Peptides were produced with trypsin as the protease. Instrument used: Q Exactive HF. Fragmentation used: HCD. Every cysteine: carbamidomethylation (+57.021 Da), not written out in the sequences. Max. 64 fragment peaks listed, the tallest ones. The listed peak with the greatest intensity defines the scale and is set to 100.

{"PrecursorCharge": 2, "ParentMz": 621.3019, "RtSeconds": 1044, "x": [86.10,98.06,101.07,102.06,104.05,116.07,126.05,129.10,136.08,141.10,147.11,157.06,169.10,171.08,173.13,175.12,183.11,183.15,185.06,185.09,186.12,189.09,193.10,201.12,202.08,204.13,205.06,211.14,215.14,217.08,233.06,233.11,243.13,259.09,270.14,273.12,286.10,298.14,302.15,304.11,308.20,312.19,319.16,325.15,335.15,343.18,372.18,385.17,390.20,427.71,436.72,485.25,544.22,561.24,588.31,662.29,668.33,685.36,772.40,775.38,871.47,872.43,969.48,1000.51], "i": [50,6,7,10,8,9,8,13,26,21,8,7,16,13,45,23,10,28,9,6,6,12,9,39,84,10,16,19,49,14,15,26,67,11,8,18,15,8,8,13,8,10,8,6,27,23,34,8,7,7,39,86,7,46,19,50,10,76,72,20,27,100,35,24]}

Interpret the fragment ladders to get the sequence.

A neutral mass of 1240.589 Da follows from the precursor at m/z 621.3019 with charge 2+.

Stepping through the y ions from the C-terminus, beginning from water plus a proton (19.018):
y1 175.12: +156.10 = R
y2 335.15: +160.03 = C(+57.02)
y4 561.24: +226.09 = a gap consistent with E + P
y5 662.29: +101.05 = T
y6 775.38: +113.09 = L/I
y7 872.43: +97.05 = P
y8 969.48: +97.05 = P
MH+ minus the last y ion: 272.12 = a gap, not read here

Beginning at a proton (1.007), read the b ions from the N-terminus:
b2 202.08: +201.07 = a gap consistent with N + S
b3 273.12: +71.04 = A

The steps fix (201.07 Da)APPLT(226.09 Da)CR, where a mass stands for residues that they leave open. L = Leu or Ile.

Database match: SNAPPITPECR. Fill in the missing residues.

201.07 = SN (calculated 201.075)
226.09 = PE (calculated 226.095)
The peptide's calculated mass is 1240.587 Da.

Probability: 0.99
Explained peaks: [(175.12, "y1"), (335.15, "y2"), (561.24, "y4"), (662.29, "y5"), (775.38, "y6"), (872.43, "y7"), (436.72, "y7^2"), (969.48, "y8"), (485.25, "y8^2"), (202.08, "b2"), (273.12, "b3"), (544.22, "y4-NH3"), (427.71, "y7-H2O^2"), (185.06, "b2-NH3"), (308.20, "internal PPI"), (312.19, "internal PIT"), (86.10, "imm. L/I"), (102.06, "imm. E")]
Looks chimeric with: LEEVSPPASGTR [z=2] - b2 243.13, b3 372.18, y6 588.31, y7 685.36, y8 772.40, y9 871.47, y10 1000.51